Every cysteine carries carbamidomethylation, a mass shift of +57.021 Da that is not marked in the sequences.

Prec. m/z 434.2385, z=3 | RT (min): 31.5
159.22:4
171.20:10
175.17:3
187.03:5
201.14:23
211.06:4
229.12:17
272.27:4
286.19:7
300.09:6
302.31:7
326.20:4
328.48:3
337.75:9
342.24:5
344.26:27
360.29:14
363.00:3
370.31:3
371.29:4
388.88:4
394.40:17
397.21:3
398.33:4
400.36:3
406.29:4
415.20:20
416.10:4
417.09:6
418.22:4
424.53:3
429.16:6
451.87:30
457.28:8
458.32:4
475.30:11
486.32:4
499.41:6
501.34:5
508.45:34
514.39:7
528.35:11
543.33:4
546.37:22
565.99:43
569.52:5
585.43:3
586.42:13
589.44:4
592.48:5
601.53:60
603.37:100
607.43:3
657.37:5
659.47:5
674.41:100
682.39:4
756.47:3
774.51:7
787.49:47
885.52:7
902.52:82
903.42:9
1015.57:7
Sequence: VADIDLAGWGRK - 99%
Mods: none
Precursor error: +0.1 ppm
Matched peaks: 360.29 = y3, 546.37 = y4, 603.37 = y5, 674.41 = y6, 337.75 = y6^2, 787.49 = y7, 394.40 = y7^2, 902.52 = y8, 451.87 = y8^2, 1015.57 = y9, 508.45 = y9^2, 565.99 = y10^2, 601.53 = y11^2, 171.20 = b2, 514.39 = b5, 342.24 = y3-H2O, 528.35 = y4-H2O, 586.42 = y5-NH3, 657.37 = y6-NH3, 885.52 = y8-NH3, 486.32 = a5, 159.22 = Imm-W, 903.42 = y8 isotope

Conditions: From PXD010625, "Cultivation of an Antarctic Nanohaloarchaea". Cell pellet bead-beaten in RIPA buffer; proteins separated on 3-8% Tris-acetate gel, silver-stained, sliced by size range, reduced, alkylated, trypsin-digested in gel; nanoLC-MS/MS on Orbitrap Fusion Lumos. The digest was prepared with trypsin. The data come from Orbitrap Fusion Lumos. Fragment m/z values are accurate only to about 0.5.